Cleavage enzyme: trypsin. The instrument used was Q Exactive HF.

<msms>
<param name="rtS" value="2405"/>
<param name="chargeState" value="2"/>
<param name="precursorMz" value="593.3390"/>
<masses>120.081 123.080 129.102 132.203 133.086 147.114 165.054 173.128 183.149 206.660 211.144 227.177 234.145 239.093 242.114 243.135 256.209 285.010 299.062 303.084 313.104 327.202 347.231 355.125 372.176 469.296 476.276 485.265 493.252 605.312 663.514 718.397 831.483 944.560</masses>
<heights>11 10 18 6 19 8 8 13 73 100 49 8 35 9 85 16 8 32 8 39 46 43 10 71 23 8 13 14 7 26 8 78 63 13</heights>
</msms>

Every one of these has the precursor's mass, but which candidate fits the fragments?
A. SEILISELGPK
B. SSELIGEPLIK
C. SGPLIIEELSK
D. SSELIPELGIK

C, namely SGPLIIEELSK.

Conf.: confident
Annotation:
129.102  y1-H2O
147.114  y1
234.145  y2
242.114  b3
347.231  y3
372.176  int IEE
476.276  y4
605.312  y5
718.397  y6
831.483  y7
944.560  y8